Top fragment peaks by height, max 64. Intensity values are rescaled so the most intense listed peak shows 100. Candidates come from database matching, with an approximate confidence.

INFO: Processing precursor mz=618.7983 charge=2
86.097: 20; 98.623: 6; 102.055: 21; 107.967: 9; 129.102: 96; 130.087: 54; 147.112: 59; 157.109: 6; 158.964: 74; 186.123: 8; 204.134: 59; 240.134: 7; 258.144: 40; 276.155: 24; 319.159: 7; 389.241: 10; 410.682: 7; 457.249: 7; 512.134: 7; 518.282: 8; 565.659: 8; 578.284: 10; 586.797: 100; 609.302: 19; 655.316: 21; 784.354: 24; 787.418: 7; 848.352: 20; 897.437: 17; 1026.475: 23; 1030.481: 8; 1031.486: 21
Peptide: RKGDM[+15.9949]DELEK
ID confidence: 99%
PTMs: oxidation on M5 | Formula: C49H85N15O20S | Theoretical neutral mass: 1235.5816 Da | Mass error: +0.4 ppm | Bonds covered: 5 of 9 | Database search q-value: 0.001 | Organism: Homo sapiens | Order not fixed by the main ion series: R1-D4, M5-D6
Assignments:
86.097: 20 (Imm-L/I); 98.623: 6 (?); 102.055: 21 (Imm-E); 107.967: 9 (?); 129.102: 96 (y1-H2O); 130.087: 54 (y1-NH3); 147.112: 59 (y1); 157.109: 6 (?); 158.964: 74 (?); 186.123: 8 (?); 204.134: 59 (?); 240.134: 7 (?); 258.144: 40 (y2-H2O); 276.155: 24 (y2); 319.159: 7 (?); 389.241: 10 (y3); 410.682: 7 (?); 457.249: 7 (b4); 512.134: 7 (?); 518.282: 8 (y4); 565.659: 8 (?); 578.284: 10 (?); 586.797: 100 (p-CH4SO^2); 609.302: 19 (?); 655.316: 21 (b6-CH4SO); 784.354: 24 (b7-CH4SO); 787.418: 7 (?); 848.352: 20 (b7); 897.437: 17 (b8-CH4SO); 1026.475: 23 (?); 1030.481: 8 (?); 1031.486: 21 (?)

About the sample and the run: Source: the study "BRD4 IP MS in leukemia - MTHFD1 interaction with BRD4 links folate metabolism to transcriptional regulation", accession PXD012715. Material from Homo sapiens was analysed. The sample: material: nuclear extract of leukemia cells; extract: BRD4 immunopurification, on-bead digest. Proteins were proteolysed with trypsin. The mass spectrometer used was Q Exactive, with HCD as the fragmentation method.